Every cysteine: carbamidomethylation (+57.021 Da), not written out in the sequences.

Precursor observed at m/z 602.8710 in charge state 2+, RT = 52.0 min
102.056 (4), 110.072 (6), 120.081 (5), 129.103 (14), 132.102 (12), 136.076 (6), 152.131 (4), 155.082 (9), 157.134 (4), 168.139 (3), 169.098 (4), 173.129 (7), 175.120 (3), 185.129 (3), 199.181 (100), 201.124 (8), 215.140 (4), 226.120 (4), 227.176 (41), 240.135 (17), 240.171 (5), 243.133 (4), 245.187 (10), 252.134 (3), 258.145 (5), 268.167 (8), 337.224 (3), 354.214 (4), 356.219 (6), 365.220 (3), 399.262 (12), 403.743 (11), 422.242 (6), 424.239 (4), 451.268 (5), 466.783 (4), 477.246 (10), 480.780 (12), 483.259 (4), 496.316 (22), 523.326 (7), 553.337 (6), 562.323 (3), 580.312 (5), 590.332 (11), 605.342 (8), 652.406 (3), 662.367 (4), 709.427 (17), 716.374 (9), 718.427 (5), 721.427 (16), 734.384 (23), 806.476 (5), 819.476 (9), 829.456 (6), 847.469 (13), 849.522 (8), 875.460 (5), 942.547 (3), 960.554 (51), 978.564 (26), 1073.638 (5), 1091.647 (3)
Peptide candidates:
1. LLEKFSLVQK - high, 99%
Molecular formula: C57H97N13O15
Mass error: +3.9 ppm
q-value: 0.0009
Peak annotations: imm E (102.056) | imm F (120.081) | y1-H2O (129.103) | int. SL-CO (173.129) | a2 (199.181) | int. SL (201.124) | int. LE-CO (215.140) | b2 (227.176) | int. LE (243.133) | y2-NH3 (258.145) | b3 (356.219) | y8-H2O(2+) (480.780) | y6 (721.427) | y7 (849.522) | y8-H2O (960.554) | y8 (978.564) | y9-H2O (1073.638) | y9 (1091.647)

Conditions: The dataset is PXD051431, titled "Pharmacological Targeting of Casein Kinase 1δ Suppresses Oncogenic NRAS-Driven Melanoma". Sample species: Homo sapiens. Conditions of this sample: strain: SK-MEL-103; material: cells; treatment: bait: FLAG-S-NRAS Q61R; extract: tandem affinity purification (anti-FLAG then S-protein). Digestion was done with trypsin. Instrument: Q Exactive (fragmentation by HCD).